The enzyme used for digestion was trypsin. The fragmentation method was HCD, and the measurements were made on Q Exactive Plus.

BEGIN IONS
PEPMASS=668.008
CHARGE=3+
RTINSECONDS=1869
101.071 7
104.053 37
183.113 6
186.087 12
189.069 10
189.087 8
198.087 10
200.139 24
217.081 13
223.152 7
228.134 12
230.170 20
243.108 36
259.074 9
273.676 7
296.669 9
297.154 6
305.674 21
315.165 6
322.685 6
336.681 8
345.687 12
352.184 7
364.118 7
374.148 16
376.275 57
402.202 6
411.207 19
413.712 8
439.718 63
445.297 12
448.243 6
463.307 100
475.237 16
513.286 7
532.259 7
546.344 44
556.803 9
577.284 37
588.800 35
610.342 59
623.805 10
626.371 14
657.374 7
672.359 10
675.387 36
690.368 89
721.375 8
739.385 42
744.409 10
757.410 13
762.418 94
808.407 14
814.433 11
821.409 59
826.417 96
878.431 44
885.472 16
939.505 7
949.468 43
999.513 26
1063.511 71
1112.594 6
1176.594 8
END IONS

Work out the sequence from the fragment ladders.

Charge 3+ and m/z 668.008 put the neutral mass of the precursor at 2001.002 Da.

y ions, from the C-terminus, starting at water plus a proton (19.018):
y1 376.275: +357.257 = K(+229.16)
y2 463.307: +87.032 = S
y3 610.342: +147.035 = M(+15.99)
y4 739.385: +129.043 = E
y5 826.417: +87.032 = S
y6 939.505: +113.088 = L/I
How far from the last y ion to MH+? 1062.50 = an unresolved gap

For the b series, read from the N-terminus and start from a proton (1.007):
b2 448.243: +447.236 = maybe A + M(+15.99), or M + S, after taking off the terminal +229.16; order not shown
b3 577.284: +129.041 = E
b4 690.368: +113.084 = L/I
b5 821.409: +131.041 = M
b6 878.431: +57.022 = G
b7 949.468: +71.037 = A
b8 1063.511: +114.043 = N
b9 1176.594: +113.083 = L/I

Combined: <gap 447.236>ELMGANLSEM(ox)SK(tmt). These steps give only the mass of each gap. Each L may be isoleucine.

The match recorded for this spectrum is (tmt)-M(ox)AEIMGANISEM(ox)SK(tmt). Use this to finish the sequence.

- (tmt)-M(ox)A: calculated 447.235, observed 447.236
Whole peptide: calculated 2000.999 Da, measured 2001.002.

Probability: 0.99
Peak assignments:
mz,ion
376.275,y1
463.307,y2
610.342,y3
305.674,y3++
739.385,y4
826.417,y5
413.712,y5++
939.505,y6
448.243,b2
577.284,b3
690.368,b4
821.409,b5
878.431,b6
949.468,b7
1063.511,b8
1176.594,b9
445.297,y2-H2O
223.152,y2-H2O++
546.344,y3-CH4SO
273.676,y3-CH4SO++
296.669,y3-H2O++
675.387,y4-CH4SO
721.375,y4-H2O
762.418,y5-CH4SO
808.407,y5-H2O
513.286,b3-CH4SO
626.371,b4-CH4SO
672.359,b4-H2O
757.410,b5-CH4SO
814.433,b6-CH4SO
885.472,b7-CH4SO
999.513,b8-CH4SO
1112.594,b9-CH4SO
186.087,AN internal
189.069,MG internal
189.087,SE-CO internal
200.139,NI-CO internal
217.081,SE internal
228.134,NI internal
243.108,GAN internal
297.154,NIS-H2O internal
315.165,NIS internal
364.118,SEM(ox) internal
374.148,MGAN internal
104.053,M immonium
230.170,tag ion